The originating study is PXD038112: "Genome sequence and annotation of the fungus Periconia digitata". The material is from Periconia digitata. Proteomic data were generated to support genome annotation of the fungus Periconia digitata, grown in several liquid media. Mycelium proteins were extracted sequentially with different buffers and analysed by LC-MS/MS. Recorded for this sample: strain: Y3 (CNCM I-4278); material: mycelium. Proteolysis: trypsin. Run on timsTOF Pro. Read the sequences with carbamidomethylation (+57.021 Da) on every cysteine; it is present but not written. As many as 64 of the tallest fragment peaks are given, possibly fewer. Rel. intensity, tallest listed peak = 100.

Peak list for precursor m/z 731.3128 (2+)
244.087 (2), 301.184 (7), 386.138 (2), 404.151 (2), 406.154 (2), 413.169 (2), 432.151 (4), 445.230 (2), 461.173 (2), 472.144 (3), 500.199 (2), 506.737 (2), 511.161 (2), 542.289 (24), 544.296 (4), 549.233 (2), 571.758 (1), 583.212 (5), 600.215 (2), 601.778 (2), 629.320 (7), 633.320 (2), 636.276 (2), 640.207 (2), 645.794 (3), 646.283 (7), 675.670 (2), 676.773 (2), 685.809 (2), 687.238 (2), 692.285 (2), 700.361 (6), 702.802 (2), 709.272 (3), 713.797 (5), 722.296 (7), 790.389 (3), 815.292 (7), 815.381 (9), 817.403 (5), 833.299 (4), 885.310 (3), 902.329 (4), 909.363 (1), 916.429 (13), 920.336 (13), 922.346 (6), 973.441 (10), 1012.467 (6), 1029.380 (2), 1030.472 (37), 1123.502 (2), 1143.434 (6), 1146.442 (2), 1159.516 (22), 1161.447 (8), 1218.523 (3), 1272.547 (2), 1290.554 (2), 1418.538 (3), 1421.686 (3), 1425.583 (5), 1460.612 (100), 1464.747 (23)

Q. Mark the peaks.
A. 301.184 y3 +PGK; 542.289 y6 +PGS; 629.320 y7 +S; 700.361 y8 +A; 815.381 y9 +D; 916.429 y10 +T; 973.441 y11 +G; 1030.472 y12 +G; 1159.516 y13 +E; 1290.554 y14 +M; 702.802 y15++ +N; 432.151 b4; 833.299 b9; 920.336 b10 +S; 1161.447 b13 +PGS; 1012.467 y12-H2O; 506.737 y12-H2O++; 1272.547 y14-H2O; 472.144 b5-NH3; 815.292 b9-H2O; 902.329 b10-H2O; 1143.434 b13-H2O

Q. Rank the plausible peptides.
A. GNMEGGTDASPGSPGK (almost certain, 99%)

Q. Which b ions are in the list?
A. b4, b9, b10 and b13.